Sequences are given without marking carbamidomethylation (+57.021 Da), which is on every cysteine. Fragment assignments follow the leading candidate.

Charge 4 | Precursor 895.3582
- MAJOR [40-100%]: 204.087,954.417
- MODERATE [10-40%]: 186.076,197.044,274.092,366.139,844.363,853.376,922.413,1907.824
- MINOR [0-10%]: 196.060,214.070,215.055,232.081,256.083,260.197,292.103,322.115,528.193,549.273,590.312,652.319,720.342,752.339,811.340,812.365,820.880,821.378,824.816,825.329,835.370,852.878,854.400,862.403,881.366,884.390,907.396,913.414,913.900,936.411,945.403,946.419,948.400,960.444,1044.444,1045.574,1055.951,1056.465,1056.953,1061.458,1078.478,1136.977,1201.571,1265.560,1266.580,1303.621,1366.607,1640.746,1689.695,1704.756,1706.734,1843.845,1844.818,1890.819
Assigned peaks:
m/z 260.197: y2
m/z 549.273: y4
m/z 811.340: y6
m/z 948.400: y7
m/z 1061.458: y8
m/z 1265.560: y10
m/z 1366.607: y11
m/z 752.339: y12++
m/z 884.390: y7-CH4SO
m/z 1044.444: y8-NH3
m/z 1201.571: y10-CH4SO
m/z 720.342: y12-CH4SO++
m/z 322.115: b3-NH3
m/z 186.076: HexNAc-H2O oxonium
m/z 204.087: HexNAc oxonium
m/z 274.092: NeuAc-H2O oxonium
m/z 292.103: NeuAc oxonium
m/z 366.139: HexHexNAc oxonium
m/z 528.193: Hex2HexNAc oxonium
m/z 852.878: Y0++
m/z 954.417: Y1++
m/z 1055.951: Y2++
m/z 1136.977: Y3++
m/z 1704.756: Y0
m/z 1907.824: Y1
m/z 853.376: Y0++ isotope
Proposed peptide: SN[Glycan:HexNAc3Hex6NeuAc1]HTGFLHM[Oxidation]DCEIK via the M+1 peak - 90%
PTMs: an N-glycan of composition HexNAc3Hex6NeuAc1 on N2 and oxidation on M9; Calculated mass: 3576.3901 Da; Explained intensity: 66%; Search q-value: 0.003; Source protein: Inactive rhomboid protein 2 (RHBDF2, Q6PJF5)

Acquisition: Origin (species): Homo sapiens. Conditions of this sample: material: cells (anti-HA immunoprecipitate); genotype: HA-iRhom2 wild type; treatment: KRAS G12V expression; medium: DMEM high glucose with 10% FBS; extract: anti-HA pull-down, on-bead tryptic digest. Proteins were proteolysed with trypsin. Instrument and fragmentation method: Q Exactive, HCD.